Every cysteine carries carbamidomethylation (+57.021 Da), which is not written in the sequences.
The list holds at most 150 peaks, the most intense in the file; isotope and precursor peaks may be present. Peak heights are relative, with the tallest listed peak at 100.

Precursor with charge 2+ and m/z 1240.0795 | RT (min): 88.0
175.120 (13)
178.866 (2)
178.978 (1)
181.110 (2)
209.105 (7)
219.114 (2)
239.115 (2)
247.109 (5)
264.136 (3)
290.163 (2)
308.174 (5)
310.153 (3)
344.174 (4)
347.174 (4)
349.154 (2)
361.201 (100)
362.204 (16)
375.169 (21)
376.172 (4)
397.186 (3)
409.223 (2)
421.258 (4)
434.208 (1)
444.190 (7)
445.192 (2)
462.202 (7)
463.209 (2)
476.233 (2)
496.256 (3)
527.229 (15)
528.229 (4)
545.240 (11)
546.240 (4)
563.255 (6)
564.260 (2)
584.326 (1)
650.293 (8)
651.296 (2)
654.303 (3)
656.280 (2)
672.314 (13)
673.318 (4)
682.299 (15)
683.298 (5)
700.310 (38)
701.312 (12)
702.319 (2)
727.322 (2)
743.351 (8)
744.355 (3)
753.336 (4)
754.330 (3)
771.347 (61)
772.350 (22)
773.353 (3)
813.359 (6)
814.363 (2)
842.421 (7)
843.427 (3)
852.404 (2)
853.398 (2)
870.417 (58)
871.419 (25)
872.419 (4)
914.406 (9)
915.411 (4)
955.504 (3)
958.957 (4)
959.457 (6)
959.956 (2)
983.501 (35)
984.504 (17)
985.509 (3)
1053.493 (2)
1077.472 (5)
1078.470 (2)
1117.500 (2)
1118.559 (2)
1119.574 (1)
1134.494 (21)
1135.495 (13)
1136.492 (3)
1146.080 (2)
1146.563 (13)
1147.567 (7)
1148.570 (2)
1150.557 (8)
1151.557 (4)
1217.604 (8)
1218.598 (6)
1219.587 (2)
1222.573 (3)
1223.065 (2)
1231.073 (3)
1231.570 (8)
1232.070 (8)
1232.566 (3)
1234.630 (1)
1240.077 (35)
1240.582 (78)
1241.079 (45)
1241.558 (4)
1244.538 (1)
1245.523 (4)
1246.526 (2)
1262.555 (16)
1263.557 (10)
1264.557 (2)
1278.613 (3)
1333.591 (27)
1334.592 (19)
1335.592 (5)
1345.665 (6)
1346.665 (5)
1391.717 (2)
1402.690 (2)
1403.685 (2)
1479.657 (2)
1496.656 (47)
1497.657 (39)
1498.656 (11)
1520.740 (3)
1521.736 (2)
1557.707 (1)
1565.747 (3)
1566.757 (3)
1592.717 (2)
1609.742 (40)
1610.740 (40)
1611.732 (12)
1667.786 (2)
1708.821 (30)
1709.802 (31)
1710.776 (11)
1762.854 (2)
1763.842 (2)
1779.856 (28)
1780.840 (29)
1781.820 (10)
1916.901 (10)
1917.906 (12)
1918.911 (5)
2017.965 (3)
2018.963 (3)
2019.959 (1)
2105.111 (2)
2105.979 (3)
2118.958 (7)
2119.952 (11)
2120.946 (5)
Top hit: (+26)-YGQSTHAVIYAQGYTYSSDWR
Probability correct: 0.85
Mods: an acetaldehyde adduct on the N-terminus; Bonds covered: 19 of 20; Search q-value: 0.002; Order not shown by the fragments: Y1-G2
Fragment annotation:
m/z 175.120: y1
m/z 181.110: internal HA-CO
m/z 209.105: internal HA
m/z 219.114: a2
m/z 239.115: internal TH
m/z 247.109: b2
m/z 308.174: internal HAV
m/z 310.153: internal THA
m/z 344.174: y2-NH3
m/z 347.174: a3
m/z 349.154: internal QGY
m/z 361.201: y2
m/z 362.204: y2 iso1
m/z 375.169: b3
m/z 376.172: b3 iso1
m/z 397.186: internal STHA
m/z 409.223: internal THAV
m/z 421.258: internal HAVI
m/z 434.208: a4
m/z 444.190: b4-H2O
m/z 445.192: b4-H2O iso1
m/z 462.202: b4
m/z 463.209: b4 iso1
m/z 476.233: y3
m/z 545.240: b5-H2O
m/z 546.240: b5-H2O iso1
m/z 563.255: b5
m/z 564.260: b5 iso1
m/z 650.293: y5
m/z 651.296: y5 iso1
m/z 672.314: a6
m/z 673.318: a6 iso1
m/z 682.299: b6-H2O
m/z 683.298: b6-H2O iso1
m/z 700.310: b6
m/z 701.312: b6 iso1
m/z 702.319: b6 iso2
m/z 743.351: a7
m/z 744.355: a7 iso1
m/z 753.336: b7-H2O
m/z 771.347: b7
m/z 772.350: b7 iso1
m/z 773.353: b7 iso2
m/z 813.359: y6
m/z 814.363: y6 iso1
m/z 842.421: a8
m/z 843.427: a8 iso1
m/z 852.404: b8-H2O
m/z 870.417: b8
m/z 871.419: b8 iso1
m/z 872.419: b8 iso2
m/z 914.406: y7
m/z 915.411: y7 iso1
m/z 955.504: a9
m/z 958.957: b17++
m/z 959.457: b17++ iso1
m/z 959.956: b17++ iso2
m/z 983.501: b9
m/z 984.504: b9 iso1
m/z 985.509: b9 iso2
m/z 1077.472: y8
m/z 1078.470: y8 iso1
m/z 1134.494: y9
m/z 1135.495: y9 iso1
m/z 1136.492: y9 iso2
m/z 1146.563: b10
m/z 1147.567: b10 iso1
m/z 1148.570: b10 iso2
m/z 1217.604: b11
m/z 1218.598: b11 iso1
m/z 1231.073: p-H2O++
m/z 1231.570: p-NH3++
m/z 1232.070: p-NH3++ iso1
m/z 1232.566: p-NH3++ iso2
m/z 1240.077: p++
m/z 1240.582: p++ iso1
m/z 1241.079: p++ iso2
m/z 1244.538: y10-H2O
m/z 1245.523: y10-NH3
m/z 1246.526: y10-NH3 iso1
m/z 1262.555: y10
m/z 1263.557: y10 iso1
m/z 1264.557: y10 iso2
m/z 1333.591: y11
m/z 1334.592: y11 iso1
m/z 1335.592: y11 iso2
m/z 1345.665: b12
m/z 1346.665: b12 iso1
m/z 1402.690: b13
m/z 1403.685: b13 iso1
m/z 1496.656: y12
m/z 1497.657: y12 iso1
m/z 1498.656: y12 iso2
m/z 1565.747: b14
m/z 1566.757: b14 iso1
m/z 1592.717: y13-NH3
m/z 1609.742: y13
m/z 1610.740: y13 iso1
m/z 1611.732: y13 iso2
m/z 1708.821: y14
m/z 1779.856: y15
m/z 1916.901: b17
m/z 1917.906: b17 iso1
m/z 1918.911: b17 iso2
m/z 2017.965: y17
m/z 2018.963: y17 iso1
m/z 2019.959: y17 iso2
m/z 2118.958: b19
m/z 2119.952: b19 iso1
m/z 2120.946: b19 iso2

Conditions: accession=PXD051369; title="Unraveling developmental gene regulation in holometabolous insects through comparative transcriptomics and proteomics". The sample material stems from Bombyx mori. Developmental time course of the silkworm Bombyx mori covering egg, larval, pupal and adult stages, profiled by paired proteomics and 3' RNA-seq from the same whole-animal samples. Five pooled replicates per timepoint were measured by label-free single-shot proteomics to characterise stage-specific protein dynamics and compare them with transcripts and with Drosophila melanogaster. The digesting enzyme was trypsin. Instrument = Orbitrap Exploris 480; fragmentation = HCD.